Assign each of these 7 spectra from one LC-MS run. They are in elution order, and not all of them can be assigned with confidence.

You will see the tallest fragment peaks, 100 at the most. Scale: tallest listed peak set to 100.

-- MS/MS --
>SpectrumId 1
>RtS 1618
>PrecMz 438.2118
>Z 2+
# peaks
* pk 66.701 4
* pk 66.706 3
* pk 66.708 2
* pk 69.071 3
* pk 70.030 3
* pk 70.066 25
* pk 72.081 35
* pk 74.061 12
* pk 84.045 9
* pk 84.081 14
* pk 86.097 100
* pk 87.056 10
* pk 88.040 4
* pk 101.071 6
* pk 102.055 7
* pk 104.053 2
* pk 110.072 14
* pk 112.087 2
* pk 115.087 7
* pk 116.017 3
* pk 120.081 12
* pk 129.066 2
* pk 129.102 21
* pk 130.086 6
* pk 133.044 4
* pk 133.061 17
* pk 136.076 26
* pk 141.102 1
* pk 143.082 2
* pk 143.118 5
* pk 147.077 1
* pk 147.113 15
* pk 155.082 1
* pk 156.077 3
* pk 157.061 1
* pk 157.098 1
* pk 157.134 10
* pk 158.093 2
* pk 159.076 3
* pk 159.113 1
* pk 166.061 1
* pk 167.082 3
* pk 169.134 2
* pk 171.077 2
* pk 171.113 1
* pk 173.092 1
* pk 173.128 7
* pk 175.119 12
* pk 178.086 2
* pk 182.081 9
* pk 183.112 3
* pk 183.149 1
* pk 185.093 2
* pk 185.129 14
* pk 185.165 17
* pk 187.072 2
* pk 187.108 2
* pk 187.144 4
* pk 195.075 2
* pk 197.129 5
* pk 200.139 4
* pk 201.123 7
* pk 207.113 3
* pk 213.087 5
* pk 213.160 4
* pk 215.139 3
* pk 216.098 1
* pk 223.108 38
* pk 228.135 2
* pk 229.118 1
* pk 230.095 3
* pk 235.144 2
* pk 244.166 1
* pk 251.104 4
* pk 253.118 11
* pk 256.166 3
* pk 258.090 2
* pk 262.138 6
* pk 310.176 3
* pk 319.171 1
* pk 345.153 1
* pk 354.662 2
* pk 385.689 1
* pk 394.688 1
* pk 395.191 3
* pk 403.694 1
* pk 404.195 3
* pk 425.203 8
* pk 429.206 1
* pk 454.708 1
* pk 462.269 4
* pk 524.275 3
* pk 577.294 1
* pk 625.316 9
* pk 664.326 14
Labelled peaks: 147.113 (y1), 262.138 (y2), 425.203 (y3), 524.275 (y4), 625.316 (y5), 394.688 (y6(2+)), 251.104 (b2), 129.102 (y1-H2O), 130.086 (y1-NH3), 385.689 (y6-H2O(2+)), 223.108 (a2), 429.206 (precursor-H2O(2+)), 72.081 (V immonium), 74.061 (T immonium), 84.081 (K-NH3 immonium), 88.040 (D immonium), 136.076 (Y immonium)
Call: SYTVYDK (confidence 90%)
Neutral mass: 874.409 Da; Cleavage: one end was not made by the enzyme; Stretches of unproven order: none

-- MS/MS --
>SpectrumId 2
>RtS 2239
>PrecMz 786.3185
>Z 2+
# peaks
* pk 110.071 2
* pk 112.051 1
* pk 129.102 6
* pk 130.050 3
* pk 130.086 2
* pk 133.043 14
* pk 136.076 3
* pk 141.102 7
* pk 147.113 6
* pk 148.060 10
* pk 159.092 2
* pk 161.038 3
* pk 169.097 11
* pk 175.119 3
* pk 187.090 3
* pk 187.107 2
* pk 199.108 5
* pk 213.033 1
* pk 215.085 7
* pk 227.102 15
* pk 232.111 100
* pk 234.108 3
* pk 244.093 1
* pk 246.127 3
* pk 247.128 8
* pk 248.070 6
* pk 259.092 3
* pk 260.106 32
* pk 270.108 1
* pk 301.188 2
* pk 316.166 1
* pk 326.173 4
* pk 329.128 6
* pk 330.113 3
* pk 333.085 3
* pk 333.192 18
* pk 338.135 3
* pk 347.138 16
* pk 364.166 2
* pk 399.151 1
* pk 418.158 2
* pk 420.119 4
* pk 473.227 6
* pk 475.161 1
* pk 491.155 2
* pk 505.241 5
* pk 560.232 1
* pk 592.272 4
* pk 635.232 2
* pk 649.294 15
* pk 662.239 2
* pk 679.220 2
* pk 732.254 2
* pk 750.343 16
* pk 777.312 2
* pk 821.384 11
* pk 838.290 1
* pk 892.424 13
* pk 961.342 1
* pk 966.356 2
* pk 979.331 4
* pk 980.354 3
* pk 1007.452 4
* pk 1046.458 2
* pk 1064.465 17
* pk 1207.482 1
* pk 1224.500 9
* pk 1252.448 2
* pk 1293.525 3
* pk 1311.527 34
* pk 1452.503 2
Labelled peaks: 147.113 (y1), 333.192 (y2), 505.241 (y4), 592.272 (y5), 649.294 (y6), 750.343 (y7), 821.384 (y8), 892.424 (y9), 1007.452 (y10), 1064.465 (y11), 1224.500 (y12), 1311.527 (y13), 260.106 (b2), 347.138 (b3), 679.220 (b6), 129.102 (y1-H2O), 130.086 (y1-NH3), 316.166 (y2-NH3), 1046.458 (y11-H2O), 1293.525 (y13-H2O), 329.128 (b3-H2O), 961.342 (b10-H2O), 133.043 (a1), 232.111 (a2), 169.097 (int. VS-H2O), 187.107 (int. VS), 244.093 (int. GDA), 248.070 (int. SC[+57.0215]), 333.085 (int. C[+57.0215]GD), 420.119 (int. SC[+57.0215]GD), 159.092 (W immonium)
Call: C[+57.0215]VSC[+57.0215]GDAATGSGDWK with an M+1 precursor (confidence 99%)
Neutral mass: 1570.622 Da (M+1 peak); Stretches of unproven order: C1-V2, G12-D13

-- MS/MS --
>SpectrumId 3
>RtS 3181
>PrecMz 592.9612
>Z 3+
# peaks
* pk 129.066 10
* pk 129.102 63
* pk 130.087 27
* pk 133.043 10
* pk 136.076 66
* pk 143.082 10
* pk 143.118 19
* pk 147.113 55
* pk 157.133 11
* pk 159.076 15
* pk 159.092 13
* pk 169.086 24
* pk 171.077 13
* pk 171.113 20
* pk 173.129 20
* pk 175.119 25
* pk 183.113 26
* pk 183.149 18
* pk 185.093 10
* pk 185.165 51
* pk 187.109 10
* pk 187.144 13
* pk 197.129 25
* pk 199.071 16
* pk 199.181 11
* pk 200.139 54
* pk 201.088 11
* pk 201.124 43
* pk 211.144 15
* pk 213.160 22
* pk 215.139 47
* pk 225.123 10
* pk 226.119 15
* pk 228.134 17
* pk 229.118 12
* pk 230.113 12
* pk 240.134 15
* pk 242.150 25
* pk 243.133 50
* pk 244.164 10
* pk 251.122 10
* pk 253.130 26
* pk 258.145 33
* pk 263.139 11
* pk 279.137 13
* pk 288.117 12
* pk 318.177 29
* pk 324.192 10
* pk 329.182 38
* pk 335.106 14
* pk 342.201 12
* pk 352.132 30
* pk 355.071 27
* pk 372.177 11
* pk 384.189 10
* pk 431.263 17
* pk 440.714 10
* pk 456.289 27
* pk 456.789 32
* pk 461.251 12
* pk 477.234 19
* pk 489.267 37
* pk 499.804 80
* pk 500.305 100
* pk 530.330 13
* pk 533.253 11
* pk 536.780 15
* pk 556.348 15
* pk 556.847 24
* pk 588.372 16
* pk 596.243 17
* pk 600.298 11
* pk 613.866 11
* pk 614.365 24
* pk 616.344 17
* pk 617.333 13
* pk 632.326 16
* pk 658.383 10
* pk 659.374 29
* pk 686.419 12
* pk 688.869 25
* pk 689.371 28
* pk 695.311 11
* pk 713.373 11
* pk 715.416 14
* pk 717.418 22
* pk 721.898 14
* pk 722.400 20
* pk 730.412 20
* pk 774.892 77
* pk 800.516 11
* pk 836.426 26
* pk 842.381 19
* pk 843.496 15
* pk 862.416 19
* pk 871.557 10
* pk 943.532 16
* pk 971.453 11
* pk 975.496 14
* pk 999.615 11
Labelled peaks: 147.113 (y1), 318.177 (y3), 431.263 (y4), 530.330 (y5), 659.374 (y6), 143.082 (b2), 242.150 (b3), 129.102 (y1-H2O), 130.087 (y1-NH3)
Call: AAVAEEDGSSSIEVIGNK with an M+1 precursor (confidence 90%)
Neutral mass: 1775.862 Da (M+1 peak); Stretches of unproven order: A4-I12, G16-N17

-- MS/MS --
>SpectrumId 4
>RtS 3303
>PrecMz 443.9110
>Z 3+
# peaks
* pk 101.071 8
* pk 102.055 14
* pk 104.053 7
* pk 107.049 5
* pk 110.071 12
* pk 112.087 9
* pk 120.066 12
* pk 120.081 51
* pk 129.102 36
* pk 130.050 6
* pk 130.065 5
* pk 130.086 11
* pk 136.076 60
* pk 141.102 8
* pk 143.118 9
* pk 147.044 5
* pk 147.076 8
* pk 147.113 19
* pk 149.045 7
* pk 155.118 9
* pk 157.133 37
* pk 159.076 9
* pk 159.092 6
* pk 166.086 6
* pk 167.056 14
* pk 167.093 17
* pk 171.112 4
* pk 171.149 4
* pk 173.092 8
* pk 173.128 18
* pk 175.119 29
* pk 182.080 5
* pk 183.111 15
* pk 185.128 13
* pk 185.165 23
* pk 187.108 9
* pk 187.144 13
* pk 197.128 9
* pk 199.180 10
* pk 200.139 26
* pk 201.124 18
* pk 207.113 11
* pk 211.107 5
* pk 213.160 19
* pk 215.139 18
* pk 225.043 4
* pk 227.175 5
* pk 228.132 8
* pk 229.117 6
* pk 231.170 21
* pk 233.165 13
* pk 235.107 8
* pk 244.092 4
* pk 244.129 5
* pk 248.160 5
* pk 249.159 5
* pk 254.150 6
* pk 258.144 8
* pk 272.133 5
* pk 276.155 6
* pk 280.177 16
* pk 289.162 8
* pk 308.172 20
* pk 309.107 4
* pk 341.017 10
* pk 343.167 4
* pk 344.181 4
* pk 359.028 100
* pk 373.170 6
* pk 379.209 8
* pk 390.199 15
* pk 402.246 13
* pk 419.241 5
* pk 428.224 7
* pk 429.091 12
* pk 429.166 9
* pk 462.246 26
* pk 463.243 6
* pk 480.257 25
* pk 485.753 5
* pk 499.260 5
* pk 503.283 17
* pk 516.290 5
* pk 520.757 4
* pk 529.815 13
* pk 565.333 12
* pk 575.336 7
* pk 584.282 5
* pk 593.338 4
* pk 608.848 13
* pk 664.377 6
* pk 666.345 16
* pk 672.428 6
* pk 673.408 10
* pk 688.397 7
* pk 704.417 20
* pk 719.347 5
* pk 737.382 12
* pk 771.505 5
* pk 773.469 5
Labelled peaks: 147.113 (y1), 276.155 (y2), 390.199 (y3), 503.283 (y4), 666.345 (y5), 737.382 (y6), 308.172 (b2), 379.209 (b3), 480.257 (b4), 593.338 (b5), 664.377 (b6), 129.102 (y1-H2O), 130.086 (y1-NH3), 258.144 (y2-H2O), 373.170 (y3-NH3), 462.246 (b4-H2O), 575.336 (b5-H2O), 167.093 (a1), 280.177 (a2), 102.055 (E immonium), 110.071 (H immonium), 136.076 (Y immonium)
Call: H[+57.0215]IATIAYLNEK (confidence 55%) / [+57.0215]-HIATIAYLNEK (confidence 20%)
Neutral mass: 1328.711 Da

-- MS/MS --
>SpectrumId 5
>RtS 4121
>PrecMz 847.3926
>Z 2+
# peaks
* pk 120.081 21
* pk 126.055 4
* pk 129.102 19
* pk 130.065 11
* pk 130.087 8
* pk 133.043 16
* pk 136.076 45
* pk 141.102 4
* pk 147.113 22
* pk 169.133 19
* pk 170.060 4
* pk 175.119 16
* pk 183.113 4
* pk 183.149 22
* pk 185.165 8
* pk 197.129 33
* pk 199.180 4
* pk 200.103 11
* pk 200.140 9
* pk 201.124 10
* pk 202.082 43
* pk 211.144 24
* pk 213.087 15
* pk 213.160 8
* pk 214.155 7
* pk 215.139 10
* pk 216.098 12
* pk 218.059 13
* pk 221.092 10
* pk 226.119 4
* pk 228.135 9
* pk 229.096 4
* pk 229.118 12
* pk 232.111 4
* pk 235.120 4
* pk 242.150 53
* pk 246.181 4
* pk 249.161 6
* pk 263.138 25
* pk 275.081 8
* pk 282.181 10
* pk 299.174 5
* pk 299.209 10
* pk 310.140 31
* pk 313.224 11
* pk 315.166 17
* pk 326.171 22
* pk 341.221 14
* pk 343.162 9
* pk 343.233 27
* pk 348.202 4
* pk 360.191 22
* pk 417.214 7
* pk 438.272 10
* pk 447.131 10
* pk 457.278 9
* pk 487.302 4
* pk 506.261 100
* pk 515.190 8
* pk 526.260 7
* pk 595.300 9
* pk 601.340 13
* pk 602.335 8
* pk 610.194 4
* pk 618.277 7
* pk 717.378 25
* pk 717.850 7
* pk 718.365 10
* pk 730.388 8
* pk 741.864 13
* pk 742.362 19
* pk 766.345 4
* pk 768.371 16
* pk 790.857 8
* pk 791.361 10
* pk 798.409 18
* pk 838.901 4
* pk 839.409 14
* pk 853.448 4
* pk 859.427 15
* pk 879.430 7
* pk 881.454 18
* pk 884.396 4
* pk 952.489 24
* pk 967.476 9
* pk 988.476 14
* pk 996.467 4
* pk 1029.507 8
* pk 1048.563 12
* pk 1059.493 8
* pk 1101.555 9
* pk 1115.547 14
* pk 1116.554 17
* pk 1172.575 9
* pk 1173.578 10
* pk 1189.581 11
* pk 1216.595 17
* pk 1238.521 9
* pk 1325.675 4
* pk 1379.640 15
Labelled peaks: 147.113 (y1), 246.181 (y2), 343.233 (y3), 457.278 (y4), 884.396 (y7), 790.857 (y13(2+)), 211.144 (b2), 326.171 (b3), 129.102 (y1-H2O), 130.087 (y1-NH3), 1029.507 (y9-H3PO4), 741.864 (y13-H3PO4(2+)), 183.149 (a2), 798.409 (precursor-H3PO4(2+)), 136.076 (Y immonium), 742.362 (y13-H3PO4(2+)+i), 791.361 (y13(2+)+i)
Call: IPDIQNES[+79.9663]PYNPVK (confidence 95%)
Neutral mass: 1692.771 Da; Stretches of unproven order: I4-E7, S8-Y10

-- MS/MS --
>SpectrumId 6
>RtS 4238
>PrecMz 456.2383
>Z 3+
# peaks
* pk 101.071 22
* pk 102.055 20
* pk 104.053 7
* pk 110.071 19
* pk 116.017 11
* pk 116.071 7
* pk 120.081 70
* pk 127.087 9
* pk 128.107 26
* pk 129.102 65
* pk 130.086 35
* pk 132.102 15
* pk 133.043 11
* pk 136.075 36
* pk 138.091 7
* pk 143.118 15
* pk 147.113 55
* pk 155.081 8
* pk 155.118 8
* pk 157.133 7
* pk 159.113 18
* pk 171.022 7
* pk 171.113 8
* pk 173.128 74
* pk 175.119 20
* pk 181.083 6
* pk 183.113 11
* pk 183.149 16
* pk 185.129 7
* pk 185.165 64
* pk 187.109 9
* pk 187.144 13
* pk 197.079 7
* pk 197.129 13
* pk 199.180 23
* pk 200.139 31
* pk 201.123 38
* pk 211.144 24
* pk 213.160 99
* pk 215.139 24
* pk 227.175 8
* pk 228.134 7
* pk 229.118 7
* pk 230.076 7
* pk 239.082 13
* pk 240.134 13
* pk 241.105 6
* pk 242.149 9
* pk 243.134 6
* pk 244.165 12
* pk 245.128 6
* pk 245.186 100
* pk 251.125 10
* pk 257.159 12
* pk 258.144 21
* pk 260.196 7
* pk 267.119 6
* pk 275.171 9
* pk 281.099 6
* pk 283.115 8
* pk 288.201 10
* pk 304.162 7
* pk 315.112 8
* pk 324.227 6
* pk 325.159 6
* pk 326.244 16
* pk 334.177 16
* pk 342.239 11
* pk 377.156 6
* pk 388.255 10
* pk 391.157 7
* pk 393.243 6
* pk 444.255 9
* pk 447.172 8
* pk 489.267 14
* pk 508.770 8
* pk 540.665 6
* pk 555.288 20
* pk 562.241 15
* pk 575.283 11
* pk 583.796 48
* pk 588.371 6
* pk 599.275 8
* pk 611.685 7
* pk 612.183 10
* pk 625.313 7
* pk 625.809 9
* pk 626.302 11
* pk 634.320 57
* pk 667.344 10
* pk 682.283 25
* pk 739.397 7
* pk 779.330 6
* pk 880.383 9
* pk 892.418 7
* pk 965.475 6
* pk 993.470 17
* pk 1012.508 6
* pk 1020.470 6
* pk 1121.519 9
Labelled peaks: 147.113 (y1), 275.171 (y2), 138.091 (y2(2+)), 388.255 (y3), 588.371 (y5), 739.397 (y6), 1012.508 (y8), 555.288 (y9(2+)), 583.796 (y10(2+)), 634.320 (y11(2+)), 201.123 (b2), 258.144 (b3), 779.330 (b7), 129.102 (y1-H2O), 130.086 (y1-NH3), 257.159 (y2-H2O), 575.283 (y10-NH3(2+)), 625.313 (y11-H2O(2+)), 625.809 (y11-NH3(2+)), 183.113 (b2-H2O), 240.134 (b3-H2O), 173.128 (a2), 315.112 (int. GPC[+57.0215]), 101.071 (Q immonium), 133.043 (C(cam) immonium)
Call: VTGPC[+57.0215]IESILQK and a sodium ion in place of a proton (+21.982 Da), position not fixed by the fragments (confidence 90%)
Neutral mass: 1365.693 Da

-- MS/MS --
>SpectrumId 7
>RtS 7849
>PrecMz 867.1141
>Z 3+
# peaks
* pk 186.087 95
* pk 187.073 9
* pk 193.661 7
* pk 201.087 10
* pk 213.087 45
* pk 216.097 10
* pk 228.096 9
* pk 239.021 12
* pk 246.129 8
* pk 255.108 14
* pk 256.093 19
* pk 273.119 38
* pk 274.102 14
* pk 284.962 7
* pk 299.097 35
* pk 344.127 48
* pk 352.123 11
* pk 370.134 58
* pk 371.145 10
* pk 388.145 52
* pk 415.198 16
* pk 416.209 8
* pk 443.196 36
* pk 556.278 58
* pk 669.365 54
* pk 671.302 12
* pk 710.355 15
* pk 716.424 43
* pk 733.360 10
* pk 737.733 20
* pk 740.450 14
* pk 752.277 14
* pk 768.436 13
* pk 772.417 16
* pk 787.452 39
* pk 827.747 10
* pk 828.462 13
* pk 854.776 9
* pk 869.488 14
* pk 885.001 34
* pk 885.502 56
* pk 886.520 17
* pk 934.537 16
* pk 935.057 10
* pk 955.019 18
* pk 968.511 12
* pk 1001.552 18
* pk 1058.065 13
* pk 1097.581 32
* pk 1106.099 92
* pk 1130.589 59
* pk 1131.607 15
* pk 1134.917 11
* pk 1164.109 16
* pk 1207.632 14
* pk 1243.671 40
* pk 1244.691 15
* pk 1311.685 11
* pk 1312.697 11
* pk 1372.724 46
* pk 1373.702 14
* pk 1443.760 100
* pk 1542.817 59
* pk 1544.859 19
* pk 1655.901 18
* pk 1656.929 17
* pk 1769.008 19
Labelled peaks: 716.424 (y5), 787.452 (y6), 886.520 (y7), 1001.552 (y8), 1130.589 (y9), 1243.671 (y10), 1372.724 (y11), 1443.760 (y12), 1542.817 (y13), 1655.901 (y14), 828.462 (y14(2+)), 1769.008 (y15), 885.001 (y15(2+)), 934.537 (y16(2+)), 1106.099 (y19(2+)), 186.087 (b3), 273.119 (b4), 388.145 (b5), 869.488 (y7-NH3), 1097.581 (y19-NH3(2+)), 255.108 (b4-H2O), 370.134 (b5-H2O), 201.087 (int. AE), 213.087 (int. DP), 216.097 (int. GAS), 256.093 (int. ASD-H2O), 274.102 (int. ASD), 344.127 (int. PDM), 443.196 (int. PDMV), 556.278 (int. PDMVL), 669.365 (int. PDMVLL), 885.502 (y15(2+)+i)
Call: GGASDPDMVLLVAEIEDVAWRIKN with an M+1 precursor (confidence 99%)
Neutral mass: 2598.320 Da (M+1 peak); Stretches of unproven order: G1-A3, P6-M8, W20-N24

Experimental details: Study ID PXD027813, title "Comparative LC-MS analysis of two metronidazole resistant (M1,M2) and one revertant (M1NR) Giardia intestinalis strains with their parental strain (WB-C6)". Sampled organism(s): Giardia lamblia ATCC 50803. Trophozoites grown to 80% confluence in TYI-S-33, PBS-washed pellets lysed in octyl glucopyranoside/6 M urea, reduced, alkylated, on-filter trypsin digest; label-free 150 min C18 reversed-phase gradient on Q Exactive Plus Orbitrap. Proteins were proteolysed with trypsin. Fragment spectra were generated by HCD and measured on Q Exactive Plus.